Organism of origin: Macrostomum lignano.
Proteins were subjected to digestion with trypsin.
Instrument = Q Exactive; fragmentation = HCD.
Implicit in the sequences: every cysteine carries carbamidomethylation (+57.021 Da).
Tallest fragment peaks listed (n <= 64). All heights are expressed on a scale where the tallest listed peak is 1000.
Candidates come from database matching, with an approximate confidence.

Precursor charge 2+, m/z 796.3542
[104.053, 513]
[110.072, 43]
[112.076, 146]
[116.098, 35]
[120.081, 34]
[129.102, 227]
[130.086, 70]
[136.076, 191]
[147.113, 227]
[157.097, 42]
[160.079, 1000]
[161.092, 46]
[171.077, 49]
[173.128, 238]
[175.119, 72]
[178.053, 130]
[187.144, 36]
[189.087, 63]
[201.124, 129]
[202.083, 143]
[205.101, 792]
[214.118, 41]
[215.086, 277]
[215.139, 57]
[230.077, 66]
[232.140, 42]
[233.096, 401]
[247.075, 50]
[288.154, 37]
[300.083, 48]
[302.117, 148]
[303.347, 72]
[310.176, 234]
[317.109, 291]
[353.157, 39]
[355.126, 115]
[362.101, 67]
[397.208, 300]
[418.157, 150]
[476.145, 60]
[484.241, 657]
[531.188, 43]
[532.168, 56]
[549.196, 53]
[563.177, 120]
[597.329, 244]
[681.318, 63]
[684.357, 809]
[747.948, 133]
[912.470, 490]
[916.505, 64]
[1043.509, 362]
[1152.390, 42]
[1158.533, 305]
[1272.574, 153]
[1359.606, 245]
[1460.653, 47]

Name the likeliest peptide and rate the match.
MTSNDMDISISSYK (0.99)

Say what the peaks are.
104.053 M immonium; 129.102 y1-H2O; 130.086 y1-NH3; 136.076 Y immonium; 147.113 y1; 161.092 internal-TS-CO; 171.077 internal-TS-H2O; 173.128 internal-IS-CO; 189.087 internal-TS; 201.124 internal-IS; 202.083 internal-SN; 205.101 a2; 215.086 b2-H2O; 230.077 internal-ND; 233.096 b2; 247.075 internal-DM; 288.154 internal-SIS; 302.117 b3-H2O; 310.176 y2; 317.109 internal-SND; 362.101 internal-DMD; 397.208 y3; 418.157 internal-TSND; 476.145 internal-NDMD; 484.241 y4; 531.188 b5-H2O; 532.168 b5-NH3; 549.196 b5; 597.329 y5; 684.357 y6; 912.470 y8; 1043.509 y9; 1158.533 y10; 1272.574 y11; 1359.606 y12; 1460.653 y13

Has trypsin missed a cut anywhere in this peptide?
No.

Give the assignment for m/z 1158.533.
The ion y10 accounts for m/z 1158.533: the last 10 residues (DMDISISSYK), charge 1+.

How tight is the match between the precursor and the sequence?
The m/z calculates to 796.3526, so the error is +2.1 ppm.